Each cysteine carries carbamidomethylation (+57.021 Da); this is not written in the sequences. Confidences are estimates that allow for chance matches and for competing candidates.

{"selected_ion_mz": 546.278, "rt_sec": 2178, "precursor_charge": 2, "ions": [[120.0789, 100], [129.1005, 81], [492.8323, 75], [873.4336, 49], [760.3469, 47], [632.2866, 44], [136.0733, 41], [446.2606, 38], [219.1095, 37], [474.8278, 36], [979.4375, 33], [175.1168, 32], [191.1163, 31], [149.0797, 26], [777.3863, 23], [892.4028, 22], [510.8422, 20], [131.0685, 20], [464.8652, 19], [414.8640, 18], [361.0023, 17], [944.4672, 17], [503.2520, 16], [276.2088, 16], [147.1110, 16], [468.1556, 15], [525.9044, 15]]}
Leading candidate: FALQEDVNR
Estimated probability: 99%
Modifications: none
Elemental formula: C47H74N14O16
Calculated mass: 1090.5407 Da
Intensity explained: 41%
Precursor neutral mass: 1090.541 Da
What each peak is: 120.08 is immonium F | 873.43 is y7+ | 760.35 is y6+ | 632.29 is y5+ | 219.11 is b2+ | 175.12 is y1+ | 191.12 is a2+ | 944.47 is y8+ | 503.25 is y4+

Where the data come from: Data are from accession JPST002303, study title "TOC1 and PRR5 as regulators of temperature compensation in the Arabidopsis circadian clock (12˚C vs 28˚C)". The sample originates from Arabidopsis thaliana. Protein digestion was performed with trypsin. MS2 spectra: HCD, acquired on Orbitrap Exploris 480.